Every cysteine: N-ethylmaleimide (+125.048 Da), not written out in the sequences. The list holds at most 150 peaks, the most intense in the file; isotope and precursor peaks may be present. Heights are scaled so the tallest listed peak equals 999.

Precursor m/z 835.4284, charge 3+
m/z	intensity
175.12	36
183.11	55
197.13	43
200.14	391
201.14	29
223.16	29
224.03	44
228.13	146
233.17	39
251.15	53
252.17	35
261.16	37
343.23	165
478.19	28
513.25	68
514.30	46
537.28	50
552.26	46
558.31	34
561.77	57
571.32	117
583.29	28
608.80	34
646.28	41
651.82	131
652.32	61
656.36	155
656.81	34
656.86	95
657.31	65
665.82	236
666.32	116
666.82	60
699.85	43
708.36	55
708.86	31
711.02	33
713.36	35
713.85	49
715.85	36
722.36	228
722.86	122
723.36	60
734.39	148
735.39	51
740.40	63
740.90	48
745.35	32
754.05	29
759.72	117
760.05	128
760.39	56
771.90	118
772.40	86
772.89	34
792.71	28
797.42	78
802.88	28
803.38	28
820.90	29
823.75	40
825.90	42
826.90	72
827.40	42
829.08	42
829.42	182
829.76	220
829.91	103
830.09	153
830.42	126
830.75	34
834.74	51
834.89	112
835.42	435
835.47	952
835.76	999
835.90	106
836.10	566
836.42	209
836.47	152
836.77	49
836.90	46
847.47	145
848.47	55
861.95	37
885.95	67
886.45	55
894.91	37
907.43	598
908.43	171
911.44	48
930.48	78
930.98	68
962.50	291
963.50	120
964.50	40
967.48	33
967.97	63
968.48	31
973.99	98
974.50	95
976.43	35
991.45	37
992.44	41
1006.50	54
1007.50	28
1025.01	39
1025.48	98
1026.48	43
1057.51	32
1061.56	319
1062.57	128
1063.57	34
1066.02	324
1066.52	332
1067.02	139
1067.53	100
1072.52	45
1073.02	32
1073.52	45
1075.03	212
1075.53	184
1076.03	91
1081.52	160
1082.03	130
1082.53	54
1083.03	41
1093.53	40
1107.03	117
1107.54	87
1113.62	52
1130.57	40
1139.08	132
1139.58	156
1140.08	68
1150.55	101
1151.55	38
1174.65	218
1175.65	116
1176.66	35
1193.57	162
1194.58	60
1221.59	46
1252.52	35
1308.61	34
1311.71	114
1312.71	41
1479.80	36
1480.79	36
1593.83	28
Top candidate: NIKW[+15.9949]SHENPAHLVDIYGGNPVK (confidence 90%)
Monoisotopic mass: 2503.2608 Da; Mass error: +1.0 ppm; Share of listed intensity explained: 54%; Protein's organism: Drosophila melanogaster
What each peak is:
int(PV) 197.13
a_2 200.14
a_2 iso1 201.14
int(HL-28) 223.16
b_2 228.13
int(HL) 251.15
y_3 343.23
b_8(2+) 513.25
y_5 514.30
b_4 558.31
b_9(2+) 561.77
y_6 571.32
y_12(2+) 656.36
b_11-18(2+) 656.81
y_12(2+) iso1 656.86
b_11-17(2+) 657.31
b_11(2+) 665.82
b_11(2+) iso1 666.32
b_11(2+) iso2 666.82
b_12-18(2+) 713.36
b_12-17(2+) 713.85
b_12(2+) 722.36
b_12(2+) iso1 722.86
b_12(2+) iso2 723.36
y_7 734.39
y_7 iso1 735.39
y_14(2+) 740.40
y_14(2+) iso1 740.90
y_20(3+) 759.72
y_20(3+) iso1 760.05
y_20(3+) iso2 760.39
b_13(2+) 771.90
b_13(2+) iso1 772.40
b_13(2+) iso2 772.89
y_15(2+) 797.42
b_14-17(2+) 820.90
b_14(2+) 829.42
y_8 847.47
y_8 iso1 848.47
y_16(2+) 861.95
b_15(2+) 885.95
b_15(2+) iso1 886.45
b_7 911.44
y_17(2+) 930.48
y_17(2+) iso1 930.98
y_9 962.50
y_9 iso1 963.50
y_9 iso2 964.50
b_16(2+) 967.48
y_18(2+) 973.99
y_18(2+) iso1 974.50
b_8 1025.48
b_8 iso1 1026.48
y_10 1061.56
y_10 iso1 1062.57
y_10 iso2 1063.57
y_19-18(2+) 1066.02
y_19-18(2+) iso1 1066.52
y_19-18(2+) iso2 1067.02
y_19-18(2+) iso3 1067.53
b_19-18(2+) 1072.52
b_19-18(2+) iso1 1073.02
b_19-18(2+) iso2 1073.52
y_19(2+) 1075.03
y_19(2+) iso1 1075.53
y_19(2+) iso2 1076.03
b_19(2+) 1081.52
b_19(2+) iso1 1082.03
b_19(2+) iso2 1082.53
b_19(2+) iso3 1083.03
y_20-17(2+) 1130.57
y_20(2+) 1139.08
y_20(2+) iso1 1139.58
y_20(2+) iso2 1140.08
y_11 1174.65
y_11 iso1 1175.65
y_11 iso2 1176.66
b_10 1193.57
b_10 iso1 1194.58
y_12 1311.71
y_12 iso1 1312.71
y_14 1479.80
y_14 iso1 1480.79
y_15 1593.83

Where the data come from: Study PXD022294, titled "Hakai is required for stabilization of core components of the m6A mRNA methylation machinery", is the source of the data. Biological source: Drosophila melanogaster. Sample details: strain: S2R+; material: cells; genotype: control knockdown (lacZ dsRNA). For digestion, trypsin was used. Instrument: Q Exactive Plus; fragmentation: HCD.